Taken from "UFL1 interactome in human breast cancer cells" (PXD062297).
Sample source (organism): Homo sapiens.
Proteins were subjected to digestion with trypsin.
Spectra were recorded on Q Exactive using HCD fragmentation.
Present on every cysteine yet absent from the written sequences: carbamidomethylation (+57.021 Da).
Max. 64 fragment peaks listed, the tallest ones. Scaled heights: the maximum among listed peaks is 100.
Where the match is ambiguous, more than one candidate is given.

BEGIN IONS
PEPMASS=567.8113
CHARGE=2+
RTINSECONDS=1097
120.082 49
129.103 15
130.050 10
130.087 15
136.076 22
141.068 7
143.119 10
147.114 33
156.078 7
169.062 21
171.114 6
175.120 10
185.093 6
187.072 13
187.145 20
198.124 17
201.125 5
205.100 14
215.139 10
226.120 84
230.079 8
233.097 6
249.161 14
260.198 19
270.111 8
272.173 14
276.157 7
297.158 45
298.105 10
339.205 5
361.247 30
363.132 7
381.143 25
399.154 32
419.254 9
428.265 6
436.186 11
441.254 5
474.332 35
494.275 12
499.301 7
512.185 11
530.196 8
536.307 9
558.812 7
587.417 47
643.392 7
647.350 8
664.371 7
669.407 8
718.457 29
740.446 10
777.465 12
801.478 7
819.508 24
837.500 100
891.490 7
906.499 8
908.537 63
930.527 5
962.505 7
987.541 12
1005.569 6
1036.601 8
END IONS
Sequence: EGETMILTLK
Probability: 0.99
Formula: C49H87N11O17S | Bonds covered: 9 of 9 | Protein: U4/U6.U5 tri-snRNP-associated protein 1 (SART1, O43290) | Taxon: Homo sapiens
What each peak is: y1-H2O (129.103), y1-NH3 (130.087), y1 (147.114), b2-H2O (169.062), b2 (187.072), y2 (260.198), b3-H2O (298.105), y3 (361.247), b4-H2O (399.154), y4 (474.332), b5-H2O (530.196), y5 (587.417), y6 (718.457), y7 (819.508), y9 (1005.569)